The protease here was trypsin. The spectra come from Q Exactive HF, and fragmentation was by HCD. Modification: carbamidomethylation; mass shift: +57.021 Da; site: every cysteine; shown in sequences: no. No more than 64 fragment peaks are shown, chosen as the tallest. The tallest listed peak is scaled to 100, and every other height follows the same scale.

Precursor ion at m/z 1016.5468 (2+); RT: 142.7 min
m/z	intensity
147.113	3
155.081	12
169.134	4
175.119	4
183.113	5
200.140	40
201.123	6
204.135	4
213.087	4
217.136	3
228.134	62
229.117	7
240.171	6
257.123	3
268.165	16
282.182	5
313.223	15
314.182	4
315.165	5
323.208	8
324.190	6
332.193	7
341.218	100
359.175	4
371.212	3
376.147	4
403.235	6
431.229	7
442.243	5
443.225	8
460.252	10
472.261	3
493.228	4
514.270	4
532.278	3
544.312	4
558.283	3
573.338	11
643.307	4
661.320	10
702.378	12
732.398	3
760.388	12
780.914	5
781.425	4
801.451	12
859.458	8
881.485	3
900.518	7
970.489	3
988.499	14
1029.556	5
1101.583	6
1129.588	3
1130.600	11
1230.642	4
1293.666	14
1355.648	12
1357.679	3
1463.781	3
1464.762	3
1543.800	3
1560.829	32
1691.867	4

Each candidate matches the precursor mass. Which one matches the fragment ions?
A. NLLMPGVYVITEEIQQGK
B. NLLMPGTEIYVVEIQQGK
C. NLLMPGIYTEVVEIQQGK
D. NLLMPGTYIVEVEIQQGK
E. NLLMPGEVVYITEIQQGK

Option C, NLLMPGIYTEVVEIQQGK.

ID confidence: confident
Marked peaks: y1 at 147.113; y2 at 204.135; y3 at 332.193; y4 at 460.252; y5 at 573.338; y6 at 702.378; y7 at 801.451; y8 at 900.518; y9 at 1029.556; y10 at 1130.600; y11 at 1293.666; y13 at 1463.781; y13(2+) at 732.398; y14 at 1560.829; y14(2+) at 780.914; y15 at 1691.867; b2 at 228.134; b3 at 341.218; b4 at 472.261; y3-H2O at 314.182; y3-NH3 at 315.165; y4-H2O at 442.243; y4-NH3 at 443.225; y14-NH3 at 1543.800; b3-H2O at 323.208; b3-NH3 at 324.190; a2 at 200.140; a3 at 313.223; internal-PG at 155.081; internal-EV-CO at 201.123; internal-EV at 229.117; internal-QQ at 257.123; internal-PGI at 268.165; internal-PGIY at 431.229; internal-YTEV at 493.228; internal-PGIYT at 532.278; internal-PGIYTE at 661.320